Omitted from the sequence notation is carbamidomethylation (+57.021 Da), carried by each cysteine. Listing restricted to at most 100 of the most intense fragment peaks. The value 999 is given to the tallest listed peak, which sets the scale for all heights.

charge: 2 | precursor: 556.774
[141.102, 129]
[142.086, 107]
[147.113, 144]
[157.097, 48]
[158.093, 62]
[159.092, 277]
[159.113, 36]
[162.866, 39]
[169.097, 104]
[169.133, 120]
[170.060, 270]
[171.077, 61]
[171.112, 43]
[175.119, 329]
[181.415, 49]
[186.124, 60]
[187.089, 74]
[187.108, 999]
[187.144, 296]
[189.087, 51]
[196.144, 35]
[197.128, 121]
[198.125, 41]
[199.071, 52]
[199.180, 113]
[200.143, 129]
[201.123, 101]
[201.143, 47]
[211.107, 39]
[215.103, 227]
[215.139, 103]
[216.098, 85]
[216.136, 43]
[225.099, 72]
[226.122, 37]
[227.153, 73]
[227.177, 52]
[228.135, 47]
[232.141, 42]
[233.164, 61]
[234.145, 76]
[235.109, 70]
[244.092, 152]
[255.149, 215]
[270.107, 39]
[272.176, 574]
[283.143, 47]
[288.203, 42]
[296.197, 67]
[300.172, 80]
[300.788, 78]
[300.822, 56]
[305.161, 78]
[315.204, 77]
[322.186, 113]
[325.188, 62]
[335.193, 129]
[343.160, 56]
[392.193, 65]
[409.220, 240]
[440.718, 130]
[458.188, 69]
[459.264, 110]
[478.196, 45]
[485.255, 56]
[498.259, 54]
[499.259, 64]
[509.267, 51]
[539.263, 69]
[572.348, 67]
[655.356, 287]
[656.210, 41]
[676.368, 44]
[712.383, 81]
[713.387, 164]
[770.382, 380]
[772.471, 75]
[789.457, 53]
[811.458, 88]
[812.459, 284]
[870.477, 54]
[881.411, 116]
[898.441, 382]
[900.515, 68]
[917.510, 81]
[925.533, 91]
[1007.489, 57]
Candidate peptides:
1. DVQDVFSFR | 99%
PTMs: none
Formula: C50H73N13O16
Cleavages seen: 7 of 8
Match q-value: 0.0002
Source protein: Signal transducer and activator of transcription (Stat2, Q5XI26)
Protein positions: 168-176
Residues the ladder does not order: V5-F6
Assignments: y1-NH3 (158.093) | y1 (175.119) | a2 (187.108) | b2 (215.103) | y2-NH3 (305.161) | y2 (322.186) | b3 (343.160) | y3-NH3 (392.193) | y3 (409.220) | y7-H2O++ (440.718) | b4 (458.188) | y8++ (499.259) | y4-NH3 (539.263) | y5 (655.356) | y6 (770.382) | y7-NH3 (881.411) | y7 (898.441)
Apparently also in the isolation window: WIVTLYTSK, charge 2, m/z 555.81; its peaks: y1 (147.113) | y2 (234.145) | b2 (300.172) | y3 (335.193) | y4 (498.259) | y6 (712.383) | y7 (811.458)

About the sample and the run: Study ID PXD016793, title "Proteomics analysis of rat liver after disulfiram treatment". Taxonomy: Rattus norvegicus. Sample details: strain: Sprague-Dawley; material: liver; treatment: disulfiram; dose: 100 mg/kg body weight; medium: standard diet; time: 12 weeks. Cleavage enzyme: trypsin. Precursors were fragmented using HCD; instrument: Q Exactive.